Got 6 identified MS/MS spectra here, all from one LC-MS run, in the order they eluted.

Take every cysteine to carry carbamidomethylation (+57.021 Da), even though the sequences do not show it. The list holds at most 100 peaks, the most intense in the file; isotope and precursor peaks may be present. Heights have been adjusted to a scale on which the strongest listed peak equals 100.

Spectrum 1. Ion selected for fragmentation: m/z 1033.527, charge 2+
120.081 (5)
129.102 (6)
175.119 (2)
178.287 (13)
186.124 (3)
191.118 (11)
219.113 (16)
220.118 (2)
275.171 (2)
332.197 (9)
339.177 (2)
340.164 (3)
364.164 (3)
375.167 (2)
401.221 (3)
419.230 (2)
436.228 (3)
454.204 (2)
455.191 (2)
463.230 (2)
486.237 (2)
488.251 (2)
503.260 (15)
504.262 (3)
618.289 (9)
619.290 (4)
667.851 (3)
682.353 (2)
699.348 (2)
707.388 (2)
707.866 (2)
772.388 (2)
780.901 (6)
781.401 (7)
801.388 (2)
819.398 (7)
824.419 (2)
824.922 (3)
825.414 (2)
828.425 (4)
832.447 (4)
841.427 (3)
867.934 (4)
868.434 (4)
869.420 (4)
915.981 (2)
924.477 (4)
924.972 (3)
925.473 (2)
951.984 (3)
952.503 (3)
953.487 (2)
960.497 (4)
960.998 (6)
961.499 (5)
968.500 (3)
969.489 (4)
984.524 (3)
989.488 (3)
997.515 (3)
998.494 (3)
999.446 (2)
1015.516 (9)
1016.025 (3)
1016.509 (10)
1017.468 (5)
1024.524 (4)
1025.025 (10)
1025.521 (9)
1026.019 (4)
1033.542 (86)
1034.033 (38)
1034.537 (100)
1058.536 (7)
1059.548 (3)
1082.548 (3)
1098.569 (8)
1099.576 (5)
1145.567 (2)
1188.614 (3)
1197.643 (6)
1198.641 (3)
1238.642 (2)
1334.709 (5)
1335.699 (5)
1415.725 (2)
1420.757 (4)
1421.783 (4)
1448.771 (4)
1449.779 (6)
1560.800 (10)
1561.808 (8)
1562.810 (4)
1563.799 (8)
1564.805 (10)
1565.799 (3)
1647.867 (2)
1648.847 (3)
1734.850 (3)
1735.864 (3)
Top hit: AFLSSPEHVNRPIN(deam)GNGKQ (confident)
Monoisotopic mass: 2065.0341 Da
Peak identities: 275.171 is y2 | 503.260 is y5 | 618.289 is y6 | 828.425 is y8 | 984.524 is y9 | 1098.569 is y10 | 1197.643 is y11 | 1334.709 is y12 | 667.851 is y12++ | 1560.800 is y14 | 780.901 is y14++ | 824.419 is y15++ | 924.477 is y17++ | 219.113 is b2 | 332.197 is b3 | 419.230 is b4 | 869.420 is b8 | 968.500 is b9 | 1082.548 is b10 | 1238.642 is b11 | 1448.771 is b13 | 1563.799 is b14 | 1734.850 is b16 | 867.934 is b16++ | 960.497 is b18++ | 486.237 is y5-NH3 | 772.388 is y14-NH3++ | 989.488 is y18-NH3++ | 401.221 is b4-H2O | 488.251 is b5-H2O | 951.984 is b18-NH3++ | 191.118 is a2 | 841.427 is a8 | 1024.524 is parent-H2O++ | 1025.025 is parent-NH3++ | 186.124 is internal-GK | 364.164 is internal-PEH | 463.230 is internal-PEHV | 120.081 is immonium F | 220.118 is b2 isotope | 504.262 is y5 isotope | 619.290 is y6 isotope | 781.401 is y14++ isotope | 824.922 is y15++ isotope | 868.434 is b16++ isotope | 924.972 is y17++ isotope | 925.473 is y17++ 2nd isotope | 960.998 is b18++ isotope | 961.499 is b18++ 2nd isotope | 1025.521 is parent-NH3++ isotope | 1026.019 is parent-NH3++ 2nd isotope | 1099.576 is y10 isotope | 1198.641 is y11 isotope | 1449.779 is b13 isotope | 1561.808 is y14 isotope | 1562.810 is y14 2nd isotope | 1564.805 is b14 isotope | 1565.799 is b14 2nd isotope | 1735.864 is b16 isotope

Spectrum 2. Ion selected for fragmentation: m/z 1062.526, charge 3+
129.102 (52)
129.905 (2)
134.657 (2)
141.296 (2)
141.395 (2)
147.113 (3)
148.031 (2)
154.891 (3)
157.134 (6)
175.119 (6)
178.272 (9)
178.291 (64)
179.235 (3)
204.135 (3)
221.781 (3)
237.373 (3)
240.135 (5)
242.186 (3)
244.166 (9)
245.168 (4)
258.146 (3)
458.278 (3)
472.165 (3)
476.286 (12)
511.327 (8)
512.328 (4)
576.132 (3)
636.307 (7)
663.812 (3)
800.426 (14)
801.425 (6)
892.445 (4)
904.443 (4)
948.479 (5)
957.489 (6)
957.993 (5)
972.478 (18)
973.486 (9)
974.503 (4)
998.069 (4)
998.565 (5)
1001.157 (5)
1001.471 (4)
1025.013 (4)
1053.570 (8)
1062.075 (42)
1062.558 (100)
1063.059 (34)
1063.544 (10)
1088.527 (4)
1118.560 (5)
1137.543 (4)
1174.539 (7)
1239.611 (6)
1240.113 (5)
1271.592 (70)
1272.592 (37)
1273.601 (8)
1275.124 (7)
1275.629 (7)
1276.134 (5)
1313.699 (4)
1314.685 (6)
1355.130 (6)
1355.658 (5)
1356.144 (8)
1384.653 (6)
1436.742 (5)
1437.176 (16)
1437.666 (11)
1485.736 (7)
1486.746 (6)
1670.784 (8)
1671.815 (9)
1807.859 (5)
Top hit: ALKYCAGWADKIHGQTIPSDGDIFTYTR via the M+1 peak (fairly confident)
Monoisotopic mass: 3183.5448 Da; Protein: Aldehyde dehydrogenase 1A1 (Aldh1a1, P24549)
Peak identities: 175.119 is y1 | 800.426 is y6 | 972.478 is y8 | 1174.539 is y10 | 1271.592 is y11 | 1384.653 is y12 | 1485.736 is y13 | 1670.784 is y15 | 1807.859 is y16 | 904.443 is y16++ | 1025.013 is y18++ | 1239.611 is y22++ | 1275.124 is y23++ | 1355.130 is y24++ | 476.286 is b4 | 636.307 is b5 | 957.489 is b17++ | 458.278 is b4-H2O | 892.445 is b16-NH3++ | 948.479 is b17-H2O++ | 157.134 is a2 | 242.186 is internal-LK | 472.165 is internal-PSDGD | 801.425 is y6 isotope | 957.993 is b17++ isotope | 973.486 is y8 isotope | 1240.113 is y22++ isotope | 1272.592 is y11 isotope | 1273.601 is y11 2nd isotope | 1275.629 is y23++ isotope | 1276.134 is y23++ 2nd isotope | 1486.746 is y13 isotope

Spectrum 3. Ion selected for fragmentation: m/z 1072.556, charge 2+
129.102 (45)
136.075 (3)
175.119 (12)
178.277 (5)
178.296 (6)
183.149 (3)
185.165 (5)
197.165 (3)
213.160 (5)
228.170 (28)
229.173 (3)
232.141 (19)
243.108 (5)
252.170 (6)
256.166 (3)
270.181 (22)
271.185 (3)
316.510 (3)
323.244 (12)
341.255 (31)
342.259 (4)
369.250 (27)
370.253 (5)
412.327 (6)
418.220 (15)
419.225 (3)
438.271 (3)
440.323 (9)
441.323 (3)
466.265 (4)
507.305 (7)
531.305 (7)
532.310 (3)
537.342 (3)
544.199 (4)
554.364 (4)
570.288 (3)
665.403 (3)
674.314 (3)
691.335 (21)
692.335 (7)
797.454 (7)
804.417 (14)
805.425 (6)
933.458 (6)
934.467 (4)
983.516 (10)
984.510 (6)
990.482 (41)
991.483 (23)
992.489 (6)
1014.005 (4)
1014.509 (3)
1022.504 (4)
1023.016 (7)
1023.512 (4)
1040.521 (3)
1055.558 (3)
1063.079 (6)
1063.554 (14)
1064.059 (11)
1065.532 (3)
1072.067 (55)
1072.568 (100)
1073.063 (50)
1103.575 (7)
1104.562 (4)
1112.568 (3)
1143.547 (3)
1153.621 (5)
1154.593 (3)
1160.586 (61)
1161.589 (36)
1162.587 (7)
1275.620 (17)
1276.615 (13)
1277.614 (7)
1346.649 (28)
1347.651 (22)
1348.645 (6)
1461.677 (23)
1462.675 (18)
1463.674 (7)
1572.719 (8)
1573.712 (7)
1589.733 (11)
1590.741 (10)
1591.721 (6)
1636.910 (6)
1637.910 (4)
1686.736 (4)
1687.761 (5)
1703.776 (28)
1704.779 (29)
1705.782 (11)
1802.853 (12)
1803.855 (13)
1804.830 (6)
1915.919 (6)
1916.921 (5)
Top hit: VKLVNQDADGIGEICLWGR via the M+1 peak (confident)
Monoisotopic mass: 2142.0892 Da; Protein: Long-chain-fatty-acid--CoA ligase ACSBG1 (Acsbg1, Q99PU5)
Peak identities: 175.119 is y1 | 232.141 is y2 | 418.220 is y3 | 531.305 is y4 | 691.335 is y5 | 804.417 is y6 | 933.458 is y7 | 990.482 is y8 | 1103.575 is y9 | 1160.586 is y10 | 1275.620 is y11 | 1346.649 is y12 | 1461.677 is y13 | 1589.733 is y14 | 1703.776 is y15 | 1802.853 is y16 | 1915.919 is y17 | 228.170 is b2 | 341.255 is b3 | 440.323 is b4 | 554.364 is b5 | 797.454 is b7 | 983.516 is b9 | 1153.621 is b11 | 674.314 is y5-NH3 | 1143.547 is y10-NH3 | 1572.719 is y14-NH3 | 1686.736 is y15-NH3 | 1014.005 is y18-NH3++ | 323.244 is b3-H2O | 537.342 is b5-NH3 | 665.403 is b6-NH3 | 412.327 is a4 | 185.165 is internal-LV-CO | 213.160 is internal-LV | 243.108 is internal-NQ | 229.173 is b2 isotope | 342.259 is b3 isotope | 419.225 is y3 isotope | 441.323 is b4 isotope | 532.310 is y4 isotope | 692.335 is y5 isotope | 805.425 is y6 isotope | 934.467 is y7 isotope | 991.483 is y8 isotope | 992.489 is y8 2nd isotope | 1014.509 is y18-NH3++ isotope | 1161.589 is y10 isotope | 1162.587 is y10 2nd isotope | 1276.615 is y11 isotope | 1277.614 is y11 2nd isotope | 1347.651 is y12 isotope | 1348.645 is y12 2nd isotope | 1462.675 is y13 isotope | 1463.674 is y13 2nd isotope | 1573.712 is y14-NH3 isotope | 1590.741 is y14 isotope | 1704.779 is y15 isotope | 1705.782 is y15 2nd isotope | 1803.855 is y16 isotope | 1916.921 is y17 isotope

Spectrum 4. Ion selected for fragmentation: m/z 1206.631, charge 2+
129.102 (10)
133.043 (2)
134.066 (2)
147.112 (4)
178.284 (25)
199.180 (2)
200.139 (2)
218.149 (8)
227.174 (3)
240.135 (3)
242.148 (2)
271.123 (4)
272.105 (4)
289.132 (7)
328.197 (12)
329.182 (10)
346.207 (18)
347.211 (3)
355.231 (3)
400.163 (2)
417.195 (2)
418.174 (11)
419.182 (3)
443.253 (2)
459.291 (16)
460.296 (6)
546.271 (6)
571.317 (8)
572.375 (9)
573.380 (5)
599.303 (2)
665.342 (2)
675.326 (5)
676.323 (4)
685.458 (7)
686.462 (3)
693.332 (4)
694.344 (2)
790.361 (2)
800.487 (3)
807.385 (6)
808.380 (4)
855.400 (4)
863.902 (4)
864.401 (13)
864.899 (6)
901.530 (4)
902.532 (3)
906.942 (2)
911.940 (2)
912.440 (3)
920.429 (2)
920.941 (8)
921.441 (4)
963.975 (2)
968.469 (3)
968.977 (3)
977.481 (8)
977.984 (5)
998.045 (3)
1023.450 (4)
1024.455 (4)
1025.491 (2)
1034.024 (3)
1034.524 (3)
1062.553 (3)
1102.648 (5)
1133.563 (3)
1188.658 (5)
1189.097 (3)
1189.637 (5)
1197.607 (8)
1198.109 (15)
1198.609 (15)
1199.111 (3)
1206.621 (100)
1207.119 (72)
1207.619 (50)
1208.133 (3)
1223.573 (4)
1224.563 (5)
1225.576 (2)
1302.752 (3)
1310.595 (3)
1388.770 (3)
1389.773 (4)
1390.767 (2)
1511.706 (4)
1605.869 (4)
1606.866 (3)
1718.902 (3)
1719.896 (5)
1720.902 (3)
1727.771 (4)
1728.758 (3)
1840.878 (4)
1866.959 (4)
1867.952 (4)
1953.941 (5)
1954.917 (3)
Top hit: CKEKFN(deam)SESLSSLTDILIQAK (fairly confident)
Monoisotopic mass: 2411.2254 Da; Protein: Steroid 17-alpha-hydroxylase/17,20 lyase (Cyp17a1, P27786)
Peak identities: 147.112 is y1 | 218.149 is y2 | 346.207 is y3 | 459.291 is y4 | 572.375 is y5 | 685.458 is y6 | 800.487 is y7 | 901.530 is y8 | 1719.896 is y16 | 1866.959 is y17 | 998.045 is y18++ | 1062.553 is y19++ | 289.132 is b2 | 418.174 is b3 | 546.271 is b4 | 693.332 is b5 | 1024.455 is b8 | 1224.563 is b10 | 1511.706 is b13 | 1727.771 is b15 | 864.401 is b15++ | 1840.878 is b16 | 920.941 is b16++ | 1953.941 is b17 | 977.481 is b17++ | 1034.024 is b18++ | 1133.563 is b20++ | 129.102 is y1-H2O | 200.139 is y2-H2O | 328.197 is y3-H2O | 329.182 is y3-NH3 | 271.123 is b2-H2O | 272.105 is b2-NH3 | 400.163 is b3-H2O | 675.326 is b5-H2O | 790.361 is b6-H2O | 855.400 is b15-H2O++ | 911.940 is b16-H2O++ | 968.469 is b17-H2O++ | 1025.491 is b18-NH3++ | 133.043 is a1 | 665.342 is a5 | 1197.607 is parent-H2O++ | 1198.109 is parent-NH3++ | 1206.621 is parent++ | 199.180 is internal-IL-CO | 227.174 is internal-IL | 242.148 is internal-IQ | 355.231 is internal-LIQ | 417.195 is internal-SESL | 347.211 is y3 isotope | 419.182 is b3 isotope | 460.296 is y4 isotope | 573.380 is y5 isotope | 686.462 is y6 isotope | 864.899 is b15++ isotope | 902.532 is y8 isotope | 912.440 is b16-H2O++ isotope | 921.441 is b16++ isotope | 968.977 is b17-H2O++ isotope | 977.984 is b17++ isotope | 1034.524 is b18++ isotope | 1198.609 is parent-NH3++ isotope | 1199.111 is parent-NH3++ 2nd isotope | 1207.119 is parent++ isotope | 1207.619 is parent++ 2nd isotope | 1225.576 is b10 isotope | 1720.902 is y16 isotope | 1867.952 is y17 isotope

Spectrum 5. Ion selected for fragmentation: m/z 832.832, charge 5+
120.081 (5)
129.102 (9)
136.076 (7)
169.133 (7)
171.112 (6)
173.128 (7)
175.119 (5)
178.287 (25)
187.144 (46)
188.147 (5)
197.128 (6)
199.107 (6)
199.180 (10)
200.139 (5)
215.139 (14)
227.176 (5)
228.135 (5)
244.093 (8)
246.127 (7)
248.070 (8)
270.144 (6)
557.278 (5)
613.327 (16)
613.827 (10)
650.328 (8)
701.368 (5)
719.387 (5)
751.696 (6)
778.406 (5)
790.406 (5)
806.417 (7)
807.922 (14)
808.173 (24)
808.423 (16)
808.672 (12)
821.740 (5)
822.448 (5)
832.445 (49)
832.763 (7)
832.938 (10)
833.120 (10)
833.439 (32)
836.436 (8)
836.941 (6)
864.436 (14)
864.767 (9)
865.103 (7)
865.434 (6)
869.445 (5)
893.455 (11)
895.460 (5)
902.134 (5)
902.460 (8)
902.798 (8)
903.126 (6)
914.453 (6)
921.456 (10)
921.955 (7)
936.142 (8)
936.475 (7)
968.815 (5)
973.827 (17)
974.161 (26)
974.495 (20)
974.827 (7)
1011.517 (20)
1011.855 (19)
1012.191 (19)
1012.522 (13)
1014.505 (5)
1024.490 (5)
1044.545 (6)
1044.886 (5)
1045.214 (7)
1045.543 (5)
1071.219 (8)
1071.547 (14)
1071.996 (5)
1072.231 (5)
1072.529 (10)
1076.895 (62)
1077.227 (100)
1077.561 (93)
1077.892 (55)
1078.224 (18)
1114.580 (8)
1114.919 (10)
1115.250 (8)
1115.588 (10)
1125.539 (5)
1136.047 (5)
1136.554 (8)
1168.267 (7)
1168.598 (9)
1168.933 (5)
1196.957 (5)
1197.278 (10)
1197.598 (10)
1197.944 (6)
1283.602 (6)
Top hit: TIENLSCLPVLNTLQMAHNRLETVADIEHLRECLR via the M+1 peak (fairly confident)
Monoisotopic mass: 4158.1136 Da; Protein: Dynein axonemal assembly factor 1 (Dnaaf1, Q9D2H9)
Peak identities: 175.119 is y1 | 613.327 is y9++ | 806.417 is y13++ | 864.436 is y21+++ | 902.134 is y22+++ | 973.827 is y24+++ | 1011.517 is y25+++ | 1044.545 is y26+++ | 1076.895 is y27+++ | 1114.580 is y28+++ | 215.139 is b2 | 197.128 is b2-H2O | 187.144 is a2 | 188.147 is a2 isotope | 613.827 is y9++ isotope | 864.767 is y21+++ isotope | 865.103 is y21+++ 2nd isotope | 865.434 is y21+++ 3rd isotope | 974.161 is y24+++ isotope | 974.495 is y24+++ 2nd isotope | 974.827 is y24+++ 3rd isotope | 1011.855 is y25+++ isotope | 1012.191 is y25+++ 2nd isotope | 1012.522 is y25+++ 3rd isotope | 1044.886 is y26+++ isotope | 1045.214 is y26+++ 2nd isotope | 1045.543 is y26+++ 3rd isotope | 1077.227 is y27+++ isotope | 1077.561 is y27+++ 2nd isotope | 1077.892 is y27+++ 3rd isotope | 1114.919 is y28+++ isotope | 1115.250 is y28+++ 2nd isotope | 1115.588 is y28+++ 3rd isotope

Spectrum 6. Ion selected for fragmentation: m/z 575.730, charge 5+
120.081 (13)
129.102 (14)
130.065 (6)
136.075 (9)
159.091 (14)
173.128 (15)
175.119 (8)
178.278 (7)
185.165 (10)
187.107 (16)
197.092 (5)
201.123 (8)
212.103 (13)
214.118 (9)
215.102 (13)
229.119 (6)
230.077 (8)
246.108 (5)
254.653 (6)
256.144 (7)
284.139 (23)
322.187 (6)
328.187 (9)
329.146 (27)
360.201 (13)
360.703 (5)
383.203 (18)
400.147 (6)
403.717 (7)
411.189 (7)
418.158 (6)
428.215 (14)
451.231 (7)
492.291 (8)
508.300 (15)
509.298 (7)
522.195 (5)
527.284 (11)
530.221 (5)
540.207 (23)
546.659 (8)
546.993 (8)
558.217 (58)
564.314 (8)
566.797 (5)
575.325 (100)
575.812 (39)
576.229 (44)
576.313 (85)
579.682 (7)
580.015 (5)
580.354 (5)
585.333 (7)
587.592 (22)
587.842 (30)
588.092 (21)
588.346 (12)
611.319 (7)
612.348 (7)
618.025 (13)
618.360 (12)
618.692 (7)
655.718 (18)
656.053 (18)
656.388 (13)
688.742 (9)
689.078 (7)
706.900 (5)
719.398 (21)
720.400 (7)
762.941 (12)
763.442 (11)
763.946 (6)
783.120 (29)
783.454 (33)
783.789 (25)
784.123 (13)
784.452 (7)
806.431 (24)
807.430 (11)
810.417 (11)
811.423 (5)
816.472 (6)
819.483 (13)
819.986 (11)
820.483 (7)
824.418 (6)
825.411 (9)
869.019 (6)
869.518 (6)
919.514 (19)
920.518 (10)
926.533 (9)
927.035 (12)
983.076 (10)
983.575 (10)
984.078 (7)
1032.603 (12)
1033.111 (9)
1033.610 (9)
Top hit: VNDVVPWVLDVILNKHIISPNPHVR via the M+1 peak (confident)
Monoisotopic mass: 2872.6076 Da; Protein: Proteasome adapter and scaffold protein ECM29 (Ecpas, Q6PDI5)
Peak identities: 175.119 is y1 | 508.300 is y4 | 254.653 is y4++ | 719.398 is y6 | 360.201 is y6++ | 806.431 is y7 | 403.717 is y7++ | 919.514 is y8 | 1032.603 is y9 | 585.333 is y10++ | 762.941 is y13++ | 819.483 is y14++ | 546.659 is y14+++ | 869.019 is y15++ | 579.682 is y15+++ | 926.533 is y16++ | 618.025 is y16+++ | 983.076 is y17++ | 655.718 is y17+++ | 688.742 is y18+++ | 783.120 is y20+++ | 214.118 is b2 | 329.146 is b3 | 428.215 is b4 | 527.284 is b5 | 810.417 is b7 | 197.092 is b2-NH3 | 411.189 is b4-NH3 | 173.128 is internal-IS-CO | 187.107 is internal-DV-CO | 201.123 is internal-IS | 212.103 is internal-PN | 215.102 is internal-DV | 229.119 is internal-LD | 230.077 is internal-ND | 256.144 is internal-PW-CO | 284.139 is internal-PW | 328.187 is internal-VLD | 611.319 is internal-PWVLD | 159.091 is immonium W | 360.703 is y6++ isotope | 509.298 is y4 isotope | 546.993 is y14+++ isotope | 580.015 is y15+++ isotope | 580.354 is y15+++ 2nd isotope | 618.360 is y16+++ isotope | 618.692 is y16+++ 2nd isotope | 656.053 is y17+++ isotope | 656.388 is y17+++ 2nd isotope | 689.078 is y18+++ isotope | 720.400 is y6 isotope | 763.442 is y13++ isotope | 763.946 is y13++ 2nd isotope | 783.454 is y20+++ isotope | 783.789 is y20+++ 2nd isotope | 784.123 is y20+++ 3rd isotope | 807.430 is y7 isotope | 811.423 is b7 isotope | 819.986 is y14++ isotope | 820.483 is y14++ 2nd isotope | 869.518 is y15++ isotope | 920.518 is y8 isotope | 927.035 is y16++ isotope | 983.575 is y17++ isotope | 984.078 is y17++ 2nd isotope | 1033.610 is y9 isotope

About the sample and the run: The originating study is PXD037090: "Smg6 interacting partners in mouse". The origin of the sample is Mus musculus. Experimental condition: material: chromatoid body from testis; genotype: Smg6 germ-cell conditional knockout (Ngn3-Cre); extract: DDX4 immunoprecipitation (chromatoid body isolation). Proteins were subjected to digestion with trypsin. Measured on LTQ Orbitrap Elite (HCD).